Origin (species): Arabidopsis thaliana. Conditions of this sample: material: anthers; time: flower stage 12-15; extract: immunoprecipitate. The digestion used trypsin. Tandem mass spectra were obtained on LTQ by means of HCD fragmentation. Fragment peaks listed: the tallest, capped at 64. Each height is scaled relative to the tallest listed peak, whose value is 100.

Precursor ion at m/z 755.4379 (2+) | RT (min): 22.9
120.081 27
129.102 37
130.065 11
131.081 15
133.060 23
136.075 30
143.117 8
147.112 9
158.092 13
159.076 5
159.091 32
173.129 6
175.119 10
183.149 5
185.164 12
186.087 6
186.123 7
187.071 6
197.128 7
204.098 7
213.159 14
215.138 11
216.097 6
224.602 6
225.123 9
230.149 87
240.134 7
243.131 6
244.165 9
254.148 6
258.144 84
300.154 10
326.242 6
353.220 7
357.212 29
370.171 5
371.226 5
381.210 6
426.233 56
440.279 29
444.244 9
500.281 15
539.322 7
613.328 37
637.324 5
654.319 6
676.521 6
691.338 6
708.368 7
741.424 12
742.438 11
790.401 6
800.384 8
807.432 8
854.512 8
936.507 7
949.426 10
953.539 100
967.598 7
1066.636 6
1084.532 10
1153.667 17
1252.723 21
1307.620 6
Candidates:
  (cam)-TVVSIPNGPSALAVK: 80%
Assignments: y1-H2O 129.102, a1 131.081, y1 147.112, b1 159.076, a2 230.149, b2-H2O 240.134, b2 258.144, b3 357.212, b4-H2O 426.233, b4 444.244, b5-H2O 539.322, y8 742.438, b8-H2O 807.432, y10-NH3 936.507, y10 953.539, y13 1252.723